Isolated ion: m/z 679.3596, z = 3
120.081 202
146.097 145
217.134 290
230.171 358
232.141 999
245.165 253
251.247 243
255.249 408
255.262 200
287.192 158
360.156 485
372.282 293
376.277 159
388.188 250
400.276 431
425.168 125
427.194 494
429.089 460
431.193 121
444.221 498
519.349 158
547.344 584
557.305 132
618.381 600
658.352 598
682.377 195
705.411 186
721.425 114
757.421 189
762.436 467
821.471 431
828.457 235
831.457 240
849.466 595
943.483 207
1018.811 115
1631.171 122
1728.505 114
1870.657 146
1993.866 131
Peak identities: 232.141 -> y2 +GR, 444.221 -> y4 +PD, 557.305 -> y5 +L, 658.352 -> y6 +T, 757.421 -> y7 +V, 828.457 -> y8 +A, 943.483 -> y9 +D, 287.192 -> b1 +[+229.1629]-G, 400.276 -> b2 +I, 547.344 -> b3 +F, 618.381 -> b4 +A, 705.411 -> b5 +S, 762.436 -> b6 +G, 849.466 -> b7 +S, 427.194 -> y4-17, 831.457 -> b7-18, 372.282 -> a2, 519.349 -> a3, 821.471 -> a7, 360.156 -> int(PFD), 431.193 -> int(PFDA), 120.081 -> Imm-F, 230.171 -> intact tag
Hits: {"[+229.1629]-GIFASGSPFDAVTLPDGR": "99%"}
Formula: C89[13C]4H143N22[15N]O28; Monoisotopic mass: 2035.0577 Da; Error: -0.4 ppm; Intensity explained: 71%; Backbone bonds with an ion: 14 of 17; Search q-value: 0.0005; Protein's organism: Cyprinodon variegatus; Observed mass: 2035.057 Da; Stretches of unproven order: P8-F9, P15-D16, G17-R18

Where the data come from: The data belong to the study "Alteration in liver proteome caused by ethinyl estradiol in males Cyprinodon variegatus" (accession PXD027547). Sample origin: Cyprinodon variegatus. The study asks how the synthetic estrogen ethinyl estradiol changes the liver proteome of adult male sheepshead minnow. Fish were exposed to 100 ng/L ethinyl estradiol or a DMSO solvent control for 7 days. Five pools per treatment, each of three fish, were labelled in one TMT10-plex set and split into 8 fractions. Digestion protease: trypsin. Instrument of acquisition: LTQ Orbitrap Elite.